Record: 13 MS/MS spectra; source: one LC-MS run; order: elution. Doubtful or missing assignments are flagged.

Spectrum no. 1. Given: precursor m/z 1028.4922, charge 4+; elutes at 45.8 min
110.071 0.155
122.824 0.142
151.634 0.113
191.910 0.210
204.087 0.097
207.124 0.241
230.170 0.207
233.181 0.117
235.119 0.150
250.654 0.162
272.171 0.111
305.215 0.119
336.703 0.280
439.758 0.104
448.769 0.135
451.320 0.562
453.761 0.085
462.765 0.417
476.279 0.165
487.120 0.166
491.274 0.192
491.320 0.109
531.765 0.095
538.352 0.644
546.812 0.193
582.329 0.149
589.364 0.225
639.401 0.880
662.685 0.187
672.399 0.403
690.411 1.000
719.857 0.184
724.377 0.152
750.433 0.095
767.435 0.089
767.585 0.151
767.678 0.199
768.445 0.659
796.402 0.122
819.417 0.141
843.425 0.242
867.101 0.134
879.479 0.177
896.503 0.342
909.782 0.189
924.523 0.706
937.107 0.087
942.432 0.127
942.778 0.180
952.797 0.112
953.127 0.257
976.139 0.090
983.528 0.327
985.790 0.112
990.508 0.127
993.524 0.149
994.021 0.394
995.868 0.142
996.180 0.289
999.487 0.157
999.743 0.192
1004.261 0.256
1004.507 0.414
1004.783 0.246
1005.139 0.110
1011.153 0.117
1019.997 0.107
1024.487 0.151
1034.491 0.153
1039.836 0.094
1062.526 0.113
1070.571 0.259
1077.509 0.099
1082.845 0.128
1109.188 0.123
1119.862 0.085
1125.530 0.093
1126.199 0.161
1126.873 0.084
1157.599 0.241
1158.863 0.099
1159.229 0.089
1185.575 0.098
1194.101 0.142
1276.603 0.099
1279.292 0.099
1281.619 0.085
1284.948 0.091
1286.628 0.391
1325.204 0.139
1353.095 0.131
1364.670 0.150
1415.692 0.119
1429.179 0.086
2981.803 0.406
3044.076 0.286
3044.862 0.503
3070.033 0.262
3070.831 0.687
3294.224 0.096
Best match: (+304.21)-GNLTPHPAAC(+57.02)DK(+304.21)DGQTDS(+79.97)AAEESSSQETSK(+304.21) (confidence 95%)
Molecular formula: C147[13C]21H272N41[15N]6O67PS; Bond coverage: 20 of 29
Annotation: 451.32 y1, 538.35 y2, 639.40 y3, 768.45 y4, 896.50 y5, 983.53 y6, 1070.57 y7, 1157.60 y8, 1415.69 y10, 476.28 b2, 589.36 b3, 690.41 b4, 924.52 b6, 462.77 b6 2+, 546.81 b8 2+, 582.33 b9 2+, 719.86 b11 2+, 993.52 b13 2+, 662.69 b13 3+, 724.38 b15 3+, 1194.10 b17 2+, 796.40 b17 3+, 942.43 b21 3+, 750.43 y4-H2O, 879.48 y5-NH3, 672.40 b4-H2O, 453.76 b6-H2O 2+, 207.12 int. PH-CO, 235.12 int. PH, 110.07 immonium H, 305.22 whole tag

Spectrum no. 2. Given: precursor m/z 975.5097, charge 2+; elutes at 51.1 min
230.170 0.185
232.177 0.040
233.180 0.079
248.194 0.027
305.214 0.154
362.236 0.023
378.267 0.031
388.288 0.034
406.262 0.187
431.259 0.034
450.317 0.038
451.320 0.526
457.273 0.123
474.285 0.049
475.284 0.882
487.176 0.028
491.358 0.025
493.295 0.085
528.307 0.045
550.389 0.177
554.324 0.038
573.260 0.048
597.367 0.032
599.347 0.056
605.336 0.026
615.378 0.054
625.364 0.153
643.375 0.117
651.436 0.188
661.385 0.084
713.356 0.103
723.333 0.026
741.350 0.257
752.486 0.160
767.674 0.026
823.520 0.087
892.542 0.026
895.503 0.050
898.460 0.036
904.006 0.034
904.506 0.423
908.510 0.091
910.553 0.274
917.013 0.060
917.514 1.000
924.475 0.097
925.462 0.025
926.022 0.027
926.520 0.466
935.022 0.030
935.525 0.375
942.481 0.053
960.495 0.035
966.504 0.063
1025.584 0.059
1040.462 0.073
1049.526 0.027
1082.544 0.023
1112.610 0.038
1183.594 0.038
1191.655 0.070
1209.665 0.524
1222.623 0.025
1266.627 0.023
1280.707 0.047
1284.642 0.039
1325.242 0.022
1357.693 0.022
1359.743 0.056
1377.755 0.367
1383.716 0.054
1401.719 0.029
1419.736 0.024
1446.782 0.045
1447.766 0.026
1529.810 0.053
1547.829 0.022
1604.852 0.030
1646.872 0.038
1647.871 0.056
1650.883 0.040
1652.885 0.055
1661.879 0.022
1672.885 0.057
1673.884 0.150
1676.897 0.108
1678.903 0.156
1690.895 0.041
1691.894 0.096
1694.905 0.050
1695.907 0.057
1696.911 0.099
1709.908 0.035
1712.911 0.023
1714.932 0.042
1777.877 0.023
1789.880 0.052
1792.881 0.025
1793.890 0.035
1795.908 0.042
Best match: (+304.21)-TS(+79.97)PAPSDSATTVK(+304.21) (confidence 99%)
Molecular formula: C68[13C]14H139N16[15N]4O31P; Bond coverage: 12 of 12
Annotation: 451.32 y1, 550.39 y2, 651.44 y3, 752.49 y4, 823.52 y5, 910.55 y6, 1025.58 y7, 1112.61 y8, 1209.67 y9, 605.34 y9 2+, 1280.71 y10, 1377.76 y11, 406.26 b1, 573.26 b2, 741.35 b4, 1040.46 b7, 892.54 y6-H2O, 1191.66 y9-H2O, 1359.74 y11-H2O, 1446.78 y12-H3PO4, 475.28 b2-H3PO4, 643.38 b4-H3PO4, 723.33 b4-H2O, 942.48 b7-H3PO4, 1401.72 b12-H3PO4, 378.27 a1, 713.36 a4, 926.52 precursor-H3PO4 2+, 966.50 precursor-H2O 2+, 305.21 whole tag

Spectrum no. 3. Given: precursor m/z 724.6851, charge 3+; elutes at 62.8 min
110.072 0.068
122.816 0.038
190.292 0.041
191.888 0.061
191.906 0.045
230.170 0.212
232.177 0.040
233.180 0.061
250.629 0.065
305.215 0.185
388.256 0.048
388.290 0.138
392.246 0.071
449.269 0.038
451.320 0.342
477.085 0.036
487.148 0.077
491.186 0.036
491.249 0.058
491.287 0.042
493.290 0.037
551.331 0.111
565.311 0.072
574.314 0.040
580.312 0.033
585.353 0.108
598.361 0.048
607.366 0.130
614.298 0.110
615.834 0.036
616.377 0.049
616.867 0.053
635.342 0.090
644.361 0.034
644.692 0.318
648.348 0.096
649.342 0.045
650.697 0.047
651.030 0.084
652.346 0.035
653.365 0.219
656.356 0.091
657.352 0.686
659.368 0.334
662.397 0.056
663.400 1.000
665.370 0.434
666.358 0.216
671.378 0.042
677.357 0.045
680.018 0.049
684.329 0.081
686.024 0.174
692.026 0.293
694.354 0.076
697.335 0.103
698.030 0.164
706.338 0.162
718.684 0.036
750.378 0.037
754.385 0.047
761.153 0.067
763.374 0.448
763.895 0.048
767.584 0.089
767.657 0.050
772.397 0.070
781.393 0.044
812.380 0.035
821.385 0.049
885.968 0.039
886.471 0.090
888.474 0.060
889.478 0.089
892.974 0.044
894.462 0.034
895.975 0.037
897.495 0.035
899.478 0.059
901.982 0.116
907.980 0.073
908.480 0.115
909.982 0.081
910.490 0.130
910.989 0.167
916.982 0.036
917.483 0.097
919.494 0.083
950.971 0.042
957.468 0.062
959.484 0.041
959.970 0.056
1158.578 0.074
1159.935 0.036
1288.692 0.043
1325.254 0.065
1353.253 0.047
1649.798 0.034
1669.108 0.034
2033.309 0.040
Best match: (+304.21)-SGMNS(+79.97)PLRTT(+79.97)PDK(+304.21) (confidence 95%)
Molecular formula: C73[13C]14H150N20[15N]4O33P2S; Bond coverage: 8 of 12
Annotation: 451.32 y1, 663.40 y3, 656.36 y8 2+, 392.25 b1, 449.27 b2, 580.31 b3, 694.35 b4, 614.30 b8 2+, 607.37 y8-H3PO4 2+, 763.37 b5-H3PO4, 565.31 b8-H3PO4 2+, 615.83 b9-H3PO4 2+, 706.34 b10-H3PO4 2+, 812.38 b12-H3PO4 2+, 666.36 a4, 692.03 precursor-H3PO4 3+, 718.68 precursor-H2O 3+, 305.22 whole tag

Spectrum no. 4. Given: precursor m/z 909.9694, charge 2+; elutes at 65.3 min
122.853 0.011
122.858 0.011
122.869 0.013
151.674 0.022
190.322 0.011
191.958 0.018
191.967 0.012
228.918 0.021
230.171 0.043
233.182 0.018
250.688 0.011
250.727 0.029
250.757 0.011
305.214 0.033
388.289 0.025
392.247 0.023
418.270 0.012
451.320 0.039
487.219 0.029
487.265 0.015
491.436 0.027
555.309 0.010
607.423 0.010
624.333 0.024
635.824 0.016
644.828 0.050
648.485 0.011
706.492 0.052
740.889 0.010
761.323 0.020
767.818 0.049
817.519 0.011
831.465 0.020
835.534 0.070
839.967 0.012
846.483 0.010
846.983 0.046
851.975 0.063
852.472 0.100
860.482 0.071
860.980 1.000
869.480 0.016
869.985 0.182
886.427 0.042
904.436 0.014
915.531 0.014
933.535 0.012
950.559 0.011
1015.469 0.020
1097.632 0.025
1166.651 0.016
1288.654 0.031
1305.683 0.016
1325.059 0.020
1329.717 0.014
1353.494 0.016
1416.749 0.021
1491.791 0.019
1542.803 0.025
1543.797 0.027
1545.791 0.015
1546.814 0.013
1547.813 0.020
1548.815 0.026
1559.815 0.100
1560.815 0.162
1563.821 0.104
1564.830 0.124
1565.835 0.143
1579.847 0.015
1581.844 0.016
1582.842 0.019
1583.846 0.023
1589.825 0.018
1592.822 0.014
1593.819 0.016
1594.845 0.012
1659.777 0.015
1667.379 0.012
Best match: (+304.21)-SYS(+79.97)FDEVRK(+304.21) (confidence 99%)
Molecular formula: C66[13C]14H126N15[15N]4O26P; Bond coverage: 8 of 8
Annotation: 451.32 y1, 607.42 y2, 706.49 y3, 835.53 y4, 418.27 y4 2+, 950.56 y5, 1097.63 y6, 392.25 b1, 555.31 b2, 817.52 y4-H2O, 933.54 y5-NH3, 1166.65 y7-H3PO4, 1329.72 y8-H3PO4, 624.33 b3-H3PO4, 886.43 b5-H3PO4, 1015.47 b6-H3PO4, 635.82 b8-H3PO4 2+, 860.98 precursor-H3PO4 2+, 305.21 whole tag

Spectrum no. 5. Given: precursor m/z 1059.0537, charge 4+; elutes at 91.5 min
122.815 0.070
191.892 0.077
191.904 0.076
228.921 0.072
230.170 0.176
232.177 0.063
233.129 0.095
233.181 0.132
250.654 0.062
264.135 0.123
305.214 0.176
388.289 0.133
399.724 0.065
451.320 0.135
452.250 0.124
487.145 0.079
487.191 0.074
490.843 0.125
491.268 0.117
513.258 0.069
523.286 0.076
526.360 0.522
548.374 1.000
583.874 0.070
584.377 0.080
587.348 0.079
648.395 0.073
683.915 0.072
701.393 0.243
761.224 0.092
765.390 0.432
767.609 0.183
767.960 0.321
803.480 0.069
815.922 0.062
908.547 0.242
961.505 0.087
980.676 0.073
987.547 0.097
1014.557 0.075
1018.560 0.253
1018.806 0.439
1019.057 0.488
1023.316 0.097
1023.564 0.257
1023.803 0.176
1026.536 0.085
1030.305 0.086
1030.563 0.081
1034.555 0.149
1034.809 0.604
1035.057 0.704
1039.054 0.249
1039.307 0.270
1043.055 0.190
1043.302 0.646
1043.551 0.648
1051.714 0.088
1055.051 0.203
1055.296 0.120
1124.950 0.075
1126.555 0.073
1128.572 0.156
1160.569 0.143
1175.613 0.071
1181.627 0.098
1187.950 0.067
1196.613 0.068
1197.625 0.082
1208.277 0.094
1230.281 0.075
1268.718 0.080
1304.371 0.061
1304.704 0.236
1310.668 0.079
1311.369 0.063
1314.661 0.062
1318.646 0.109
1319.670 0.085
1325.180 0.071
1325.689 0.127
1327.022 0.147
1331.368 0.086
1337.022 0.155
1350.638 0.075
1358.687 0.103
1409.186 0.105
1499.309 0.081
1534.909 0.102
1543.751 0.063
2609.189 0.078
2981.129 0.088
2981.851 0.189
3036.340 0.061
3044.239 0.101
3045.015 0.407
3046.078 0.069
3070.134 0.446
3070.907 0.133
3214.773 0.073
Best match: (+304.21)-M(+15.99)AGANPYLGEEAEGLAAERS(+79.97)PLAPAAEDAK(+304.21)PK(+304.21) (confidence 90%)
Molecular formula: C163[13C]21H298N41[15N]6O61PS; Bond coverage: 13 of 31
Annotation: 451.32 y1, 548.37 y2, 980.68 y3, 490.84 y3 2+, 1051.71 y4, 526.36 y4 2+, 583.87 y5 2+, 648.40 y6 2+, 683.92 y7 2+, 1534.91 y9, 767.96 y9 2+, 803.48 y10 2+, 908.55 y12 2+, 452.25 b1, 523.29 b2, 765.39 b5, 1499.31 y24-H3PO4 2+, 587.35 b4-CH4SO, 701.39 b5-CH4SO, 961.51 b7-CH4SO, 1160.57 b20-H3PO4 2+, 1034.56 precursor-H3PO4 4+, 1043.06 precursor-CH4SO 4+, 305.21 whole tag, 584.38 y5 2+ isotope, 1034.81 precursor-H3PO4 4+ isotope, 1035.06 precursor-H3PO4 4+ 2nd isotope, 1043.30 precursor-CH4SO 4+ isotope, 1043.55 precursor-CH4SO 4+ 2nd isotope

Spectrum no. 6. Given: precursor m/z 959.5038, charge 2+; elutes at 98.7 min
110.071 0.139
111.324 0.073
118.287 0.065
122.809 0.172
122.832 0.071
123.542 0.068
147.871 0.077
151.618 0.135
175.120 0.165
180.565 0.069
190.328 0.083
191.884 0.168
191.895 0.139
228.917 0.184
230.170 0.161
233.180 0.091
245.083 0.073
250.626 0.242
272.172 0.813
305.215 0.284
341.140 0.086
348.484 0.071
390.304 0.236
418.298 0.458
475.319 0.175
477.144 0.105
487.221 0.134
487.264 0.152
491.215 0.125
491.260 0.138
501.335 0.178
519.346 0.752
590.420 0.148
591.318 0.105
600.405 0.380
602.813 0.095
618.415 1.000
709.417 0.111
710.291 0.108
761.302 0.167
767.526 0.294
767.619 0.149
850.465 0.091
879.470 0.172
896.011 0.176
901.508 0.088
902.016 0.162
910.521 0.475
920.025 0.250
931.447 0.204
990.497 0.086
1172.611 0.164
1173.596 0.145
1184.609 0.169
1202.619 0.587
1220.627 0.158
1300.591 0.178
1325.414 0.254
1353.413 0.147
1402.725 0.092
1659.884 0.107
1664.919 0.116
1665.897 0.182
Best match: (+304.21)-ITVPPEGPLPSSS(+79.97)PR (confidence 85%) or (+304.21)-ITVPPEGPLPSS(+79.97)SPR (confidence 10%) or (+304.21)-ITVPPEGPLPS(+79.97)SSPR (confidence 5%)
Molecular formula: C76[13C]7H138N19[15N]2O28P; Bond coverage: 6 of 14
Annotation under the best match: 175.12 y1, 272.17 y2, 710.29 y6, 1300.59 y12, 418.30 b1, 519.35 b2, 618.42 b3, 879.47 y9-H3PO4, 1202.62 y12-H3PO4, 1402.73 y14-H3PO4, 501.34 b2-H2O, 600.41 b3-H2O, 390.30 a1, 590.42 a3, 910.52 precursor-H3PO4 2+, 591.32 int. PPEGPL, 305.22 whole tag

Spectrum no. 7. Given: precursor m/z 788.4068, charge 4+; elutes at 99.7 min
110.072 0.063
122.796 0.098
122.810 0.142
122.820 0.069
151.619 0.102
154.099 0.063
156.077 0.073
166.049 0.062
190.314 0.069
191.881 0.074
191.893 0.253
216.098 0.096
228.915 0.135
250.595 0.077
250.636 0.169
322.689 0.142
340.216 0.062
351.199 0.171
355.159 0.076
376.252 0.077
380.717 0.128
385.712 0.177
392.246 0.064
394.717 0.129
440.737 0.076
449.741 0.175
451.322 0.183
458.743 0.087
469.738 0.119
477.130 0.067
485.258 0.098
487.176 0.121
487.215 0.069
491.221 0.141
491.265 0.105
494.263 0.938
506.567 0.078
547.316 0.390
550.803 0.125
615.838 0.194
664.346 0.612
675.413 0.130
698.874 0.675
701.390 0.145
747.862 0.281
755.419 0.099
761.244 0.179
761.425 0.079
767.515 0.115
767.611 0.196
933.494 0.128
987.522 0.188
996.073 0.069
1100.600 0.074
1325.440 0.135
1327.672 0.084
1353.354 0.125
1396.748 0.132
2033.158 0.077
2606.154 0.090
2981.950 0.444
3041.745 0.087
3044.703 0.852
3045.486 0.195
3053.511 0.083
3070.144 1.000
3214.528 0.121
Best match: (+304.21)-AGGGPGSQALAGDSLIPS(+79.97)PSLEESHK(+304.21) (confidence 90%)
Molecular formula: C120[13C]14H219N32[15N]4O48P; Bond coverage: 10 of 25
Annotation: 451.32 y1, 675.41 y3, 933.49 y5, 615.84 y8 2+, 747.86 y10 2+, 376.25 b1, 547.32 b4, 701.39 b6, 987.52 b9, 1100.60 b10, 458.74 y5-NH3 2+, 1396.75 y10-H3PO4, 698.87 y10-H3PO4 2+, 755.42 y11-H3PO4 2+, 110.07 immonium H

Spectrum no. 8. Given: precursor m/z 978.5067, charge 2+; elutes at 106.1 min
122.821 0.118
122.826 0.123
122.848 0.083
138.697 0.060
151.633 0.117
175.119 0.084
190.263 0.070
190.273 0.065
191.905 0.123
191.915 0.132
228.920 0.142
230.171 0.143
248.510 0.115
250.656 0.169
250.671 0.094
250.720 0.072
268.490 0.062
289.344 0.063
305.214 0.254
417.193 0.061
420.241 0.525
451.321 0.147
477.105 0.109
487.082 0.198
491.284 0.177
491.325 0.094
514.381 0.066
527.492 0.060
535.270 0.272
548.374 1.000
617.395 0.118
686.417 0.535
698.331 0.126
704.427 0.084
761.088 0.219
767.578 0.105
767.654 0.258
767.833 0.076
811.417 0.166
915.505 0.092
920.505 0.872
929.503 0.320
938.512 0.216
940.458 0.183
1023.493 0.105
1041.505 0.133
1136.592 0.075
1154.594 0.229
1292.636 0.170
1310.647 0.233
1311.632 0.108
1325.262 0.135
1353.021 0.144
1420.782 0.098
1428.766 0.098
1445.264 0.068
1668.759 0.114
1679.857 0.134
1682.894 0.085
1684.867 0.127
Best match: (+304.21)-DDYLETLSS(+79.97)PK(+304.21) (confidence 90%)
Molecular formula: C71[13C]14H137N14[15N]4O31P; Bond coverage: 9 of 10
Annotation: 451.32 y1, 548.37 y2, 420.24 b1, 535.27 b2, 698.33 b3, 811.42 b4, 940.46 b5, 1041.51 b6, 1154.59 b7, 617.40 y3-H3PO4, 704.43 y4-H3PO4, 1023.49 b6-H2O, 1136.59 b7-H2O, 1310.65 b9-H3PO4, 929.50 precursor-H3PO4 2+, 305.21 whole tag

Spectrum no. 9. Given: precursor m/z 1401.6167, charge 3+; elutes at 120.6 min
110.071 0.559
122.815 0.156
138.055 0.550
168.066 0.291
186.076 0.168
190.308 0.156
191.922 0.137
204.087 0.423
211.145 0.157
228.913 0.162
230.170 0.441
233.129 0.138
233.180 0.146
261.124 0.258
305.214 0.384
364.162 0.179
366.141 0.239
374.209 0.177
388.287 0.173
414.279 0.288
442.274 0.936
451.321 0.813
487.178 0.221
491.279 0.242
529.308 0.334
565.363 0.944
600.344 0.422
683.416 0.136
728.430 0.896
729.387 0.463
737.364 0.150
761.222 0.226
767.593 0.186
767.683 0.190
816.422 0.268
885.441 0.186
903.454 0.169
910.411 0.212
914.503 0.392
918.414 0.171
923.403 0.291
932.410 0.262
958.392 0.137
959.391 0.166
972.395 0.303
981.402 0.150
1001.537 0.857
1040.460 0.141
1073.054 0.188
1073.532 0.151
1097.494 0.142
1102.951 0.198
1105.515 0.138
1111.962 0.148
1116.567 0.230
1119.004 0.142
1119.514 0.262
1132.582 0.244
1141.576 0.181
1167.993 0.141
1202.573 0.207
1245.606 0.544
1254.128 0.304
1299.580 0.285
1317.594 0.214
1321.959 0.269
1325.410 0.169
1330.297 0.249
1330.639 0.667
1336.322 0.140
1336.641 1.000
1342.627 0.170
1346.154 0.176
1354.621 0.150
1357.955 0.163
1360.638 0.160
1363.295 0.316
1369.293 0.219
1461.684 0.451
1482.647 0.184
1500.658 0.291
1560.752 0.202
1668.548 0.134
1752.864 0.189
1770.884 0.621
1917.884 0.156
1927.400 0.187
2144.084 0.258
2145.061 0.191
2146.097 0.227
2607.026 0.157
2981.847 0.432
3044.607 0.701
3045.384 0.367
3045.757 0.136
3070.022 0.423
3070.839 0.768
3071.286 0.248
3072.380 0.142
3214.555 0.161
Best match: (+304.21)-HSAESSTS(+79.97)EDNS(+79.97)PEHPYLPLVTDEDSWYNK(+304.21) (confidence 65%) or (+304.21)-HSAESST(+79.97)SEDNS(+79.97)PEHPYLPLVTDEDSWYNK(+304.21) (confidence 25%) or (+304.21)-HSAESS(+79.97)TSEDNS(+79.97)PEHPYLPLVTDEDSWYNK(+304.21) (confidence 5%)
Annotation under the best match: 451.32 y1, 565.36 y2, 728.43 y3, 914.50 y4, 1001.54 y5, 1116.57 y6, 1245.61 y7, 1360.64 y8, 1461.68 y9, 1560.75 y10, 1770.88 y12, 2144.08 y15, 1254.13 y18 2+, 442.27 b1, 529.31 b2, 600.34 b3, 729.39 b4, 816.42 b5, 903.45 b6, 1342.63 y8-H2O, 1752.86 y12-H2O, 885.44 b6-H2O, 1202.57 b9-H3PO4, 1317.59 b10-H3PO4, 981.40 b15-H3PO4 2+, 1167.99 b18-H3PO4 2+, 414.28 a1, 211.15 int. LP, 233.13 int. PY-CO, 261.12 int. PY, 364.16 int. PEH, 374.21 int. PYL, 683.42 int. PYLPLV, 737.36 int. PEHPYL, 110.07 immonium H, 305.21 whole tag

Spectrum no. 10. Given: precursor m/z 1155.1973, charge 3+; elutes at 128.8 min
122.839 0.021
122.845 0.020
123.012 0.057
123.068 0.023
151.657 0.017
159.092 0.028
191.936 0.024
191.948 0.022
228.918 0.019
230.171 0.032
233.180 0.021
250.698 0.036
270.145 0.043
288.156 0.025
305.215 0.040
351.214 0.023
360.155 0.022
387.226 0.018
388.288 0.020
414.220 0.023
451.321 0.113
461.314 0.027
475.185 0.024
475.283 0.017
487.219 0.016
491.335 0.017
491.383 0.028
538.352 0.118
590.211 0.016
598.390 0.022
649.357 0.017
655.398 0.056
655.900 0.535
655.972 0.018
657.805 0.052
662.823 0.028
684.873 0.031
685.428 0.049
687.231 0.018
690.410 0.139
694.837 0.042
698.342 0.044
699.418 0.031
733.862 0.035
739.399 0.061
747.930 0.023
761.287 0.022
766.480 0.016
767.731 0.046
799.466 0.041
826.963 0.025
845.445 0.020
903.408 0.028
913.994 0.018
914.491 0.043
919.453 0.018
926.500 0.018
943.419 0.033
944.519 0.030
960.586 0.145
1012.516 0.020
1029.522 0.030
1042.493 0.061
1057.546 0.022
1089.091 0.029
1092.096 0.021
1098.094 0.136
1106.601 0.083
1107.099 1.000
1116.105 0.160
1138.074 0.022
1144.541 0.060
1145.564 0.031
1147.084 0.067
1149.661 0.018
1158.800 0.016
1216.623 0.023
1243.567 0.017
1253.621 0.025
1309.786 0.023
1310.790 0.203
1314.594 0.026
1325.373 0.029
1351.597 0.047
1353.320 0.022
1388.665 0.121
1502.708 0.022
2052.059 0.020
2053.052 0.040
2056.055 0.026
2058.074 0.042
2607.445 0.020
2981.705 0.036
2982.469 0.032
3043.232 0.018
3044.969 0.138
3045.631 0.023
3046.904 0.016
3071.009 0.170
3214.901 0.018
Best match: (+304.21)-TS(+79.97)QQNVSNASEGSTWNPFDDDNFSK(+304.21) (confidence 75%) or (+304.21)-T(+79.97)SQQNVSNASEGSTWNPFDDDNFSK(+304.21) (confidence 25%)
Annotation under the best match: 451.32 y1, 538.35 y2, 685.43 y3, 799.47 y4, 914.49 y5, 1029.52 y6, 1144.54 y7, 1388.67 y9, 694.84 y9 2+, 1502.71 y10, 943.42 b5, 1042.49 b6, 1243.57 b8, 1314.59 b9, 475.28 b2-H3PO4, 845.45 b5-H3PO4, 944.52 b6-H3PO4, 1216.62 b9-H3PO4, 159.09 immonium W, 305.22 whole tag

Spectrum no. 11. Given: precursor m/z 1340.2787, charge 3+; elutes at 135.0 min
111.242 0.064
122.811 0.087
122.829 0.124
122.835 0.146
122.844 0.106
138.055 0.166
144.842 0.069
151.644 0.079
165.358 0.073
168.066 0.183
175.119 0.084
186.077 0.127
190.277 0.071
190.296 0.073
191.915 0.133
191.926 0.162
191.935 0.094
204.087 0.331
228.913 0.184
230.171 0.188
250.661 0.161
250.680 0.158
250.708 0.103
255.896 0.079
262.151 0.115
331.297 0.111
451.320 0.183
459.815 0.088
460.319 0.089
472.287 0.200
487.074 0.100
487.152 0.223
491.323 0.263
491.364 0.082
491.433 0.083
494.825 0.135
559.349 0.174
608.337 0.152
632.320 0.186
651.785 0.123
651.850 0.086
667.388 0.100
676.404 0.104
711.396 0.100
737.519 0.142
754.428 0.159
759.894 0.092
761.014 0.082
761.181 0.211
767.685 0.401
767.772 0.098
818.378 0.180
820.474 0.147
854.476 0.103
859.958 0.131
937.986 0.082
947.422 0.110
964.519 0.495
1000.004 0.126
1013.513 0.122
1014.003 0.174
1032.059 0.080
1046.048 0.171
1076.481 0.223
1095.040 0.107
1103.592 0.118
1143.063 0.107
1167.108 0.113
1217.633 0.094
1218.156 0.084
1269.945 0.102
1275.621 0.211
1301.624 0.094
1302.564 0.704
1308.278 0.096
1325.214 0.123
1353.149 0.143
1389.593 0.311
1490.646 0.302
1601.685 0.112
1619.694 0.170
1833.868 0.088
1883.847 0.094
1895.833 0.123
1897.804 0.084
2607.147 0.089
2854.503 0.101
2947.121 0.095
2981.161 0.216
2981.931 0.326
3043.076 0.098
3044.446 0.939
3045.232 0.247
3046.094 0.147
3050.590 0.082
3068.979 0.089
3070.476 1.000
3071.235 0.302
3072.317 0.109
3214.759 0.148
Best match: (+304.21)-K(+304.21)IS(+79.97)S(+79.97)ESFSSLSSDYLETSPEEEGEC(+57.02)PLSR (confidence 85%) or (+304.21)-K(+304.21)IS(+79.97)SES(+79.97)FSSLSSDYLETSPEEEGEC(+57.02)PLSR (confidence 10%)
Molecular formula: C152[13C]14H264N36[15N]4O68P2S; Bond coverage: 13 of 28
Annotation under the best match: 175.12 y1, 262.15 y2, 472.29 y4, 632.32 y5, 818.38 y7, 947.42 y8, 1076.48 y9, 1302.56 y11, 651.79 y11 2+, 1389.59 y12, 1490.65 y13, 1619.69 y14, 1895.83 y16, 737.52 b1, 1601.69 y14-H2O, 3071.24 y27-H3PO4, 460.32 b3-H3PO4 2+, 608.34 b5-H3PO4 2+, 651.85 b6-H3PO4 2+, 1013.51 b13-H3PO4 2+, 1095.04 b14-H3PO4 2+

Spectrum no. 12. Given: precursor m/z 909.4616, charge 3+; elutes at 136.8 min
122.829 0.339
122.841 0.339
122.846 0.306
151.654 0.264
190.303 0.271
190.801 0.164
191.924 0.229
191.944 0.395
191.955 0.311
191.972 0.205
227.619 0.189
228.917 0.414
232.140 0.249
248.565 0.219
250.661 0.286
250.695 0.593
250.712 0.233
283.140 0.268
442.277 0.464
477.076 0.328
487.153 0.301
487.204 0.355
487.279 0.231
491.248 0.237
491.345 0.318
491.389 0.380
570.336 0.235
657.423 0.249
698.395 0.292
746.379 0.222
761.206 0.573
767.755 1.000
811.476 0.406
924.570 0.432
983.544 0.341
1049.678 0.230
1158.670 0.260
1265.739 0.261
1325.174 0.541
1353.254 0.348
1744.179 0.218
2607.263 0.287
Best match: (+304.21)-VAS(+79.97)IQS(+79.97)EPGQQNVLLQQPLGR (confidence 90%)
Molecular formula: C105[13C]7H191N31[15N]2O41P2; Bond coverage: 7 of 20
Annotation: 232.14 y2, 442.28 y4, 570.34 y5, 698.40 y6, 811.48 y7, 924.57 y8, 1265.74 y11, 657.42 b4-H3PO4

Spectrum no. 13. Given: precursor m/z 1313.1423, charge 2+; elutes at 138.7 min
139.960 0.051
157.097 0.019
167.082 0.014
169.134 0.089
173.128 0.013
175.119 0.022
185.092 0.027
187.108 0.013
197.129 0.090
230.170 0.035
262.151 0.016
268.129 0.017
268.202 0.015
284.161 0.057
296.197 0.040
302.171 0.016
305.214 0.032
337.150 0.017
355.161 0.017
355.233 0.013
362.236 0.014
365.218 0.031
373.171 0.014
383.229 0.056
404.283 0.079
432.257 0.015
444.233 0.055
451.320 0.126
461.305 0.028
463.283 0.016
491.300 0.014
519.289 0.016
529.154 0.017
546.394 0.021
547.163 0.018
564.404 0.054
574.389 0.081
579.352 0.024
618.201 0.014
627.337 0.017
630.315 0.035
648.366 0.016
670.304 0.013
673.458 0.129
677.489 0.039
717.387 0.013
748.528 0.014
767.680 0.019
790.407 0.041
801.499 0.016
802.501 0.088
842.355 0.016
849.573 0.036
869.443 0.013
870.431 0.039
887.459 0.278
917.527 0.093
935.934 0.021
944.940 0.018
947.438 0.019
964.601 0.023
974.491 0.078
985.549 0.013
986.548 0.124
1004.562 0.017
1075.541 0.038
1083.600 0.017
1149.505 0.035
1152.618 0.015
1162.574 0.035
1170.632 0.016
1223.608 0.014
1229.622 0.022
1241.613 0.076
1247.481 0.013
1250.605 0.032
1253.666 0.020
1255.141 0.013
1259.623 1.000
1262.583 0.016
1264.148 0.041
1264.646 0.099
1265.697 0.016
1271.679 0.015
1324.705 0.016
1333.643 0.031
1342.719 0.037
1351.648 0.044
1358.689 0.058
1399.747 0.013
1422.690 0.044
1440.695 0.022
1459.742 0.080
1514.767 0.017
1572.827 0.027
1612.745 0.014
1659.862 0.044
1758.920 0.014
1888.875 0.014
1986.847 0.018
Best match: (+304.21)-GTGQS(+79.97)DDSDIWDDTALIK(+304.21) (confidence 80%) or (+304.21)-GTGQSDDS(+79.97)DIWDDTALIK(+304.21) (confidence 5%)
Annotation under the best match: 451.32 y1, 564.40 y2, 677.49 y3, 748.53 y4, 849.57 y5, 964.60 y6, 1265.70 y8, 362.24 b1, 463.28 b2, 648.37 b4, 1247.48 b9, 546.39 y2-H2O, 717.39 b5-H3PO4, 947.44 b7-H3PO4, 1149.51 b9-H3PO4, 1262.58 b10-H3PO4, 1264.15 precursor-H3PO4 2+, 305.21 whole tag, 1264.65 precursor-H3PO4 2+ isotope

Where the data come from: This one is from Mus musculus. Whole brains snap-frozen, trypsin-digested, fractionated by solid-phase extraction; phosphopeptides enriched by site-specific antibody immunoaffinity (protein A beads); LC-MS/MS on Orbitrap Fusion. Sample conditions: material: whole brain; time: postnatal day 21; extract: phosphopeptide immunoaffinity enrichment. Protease for the digest: trypsin. Run on Orbitrap Fusion, fragmented with HCD.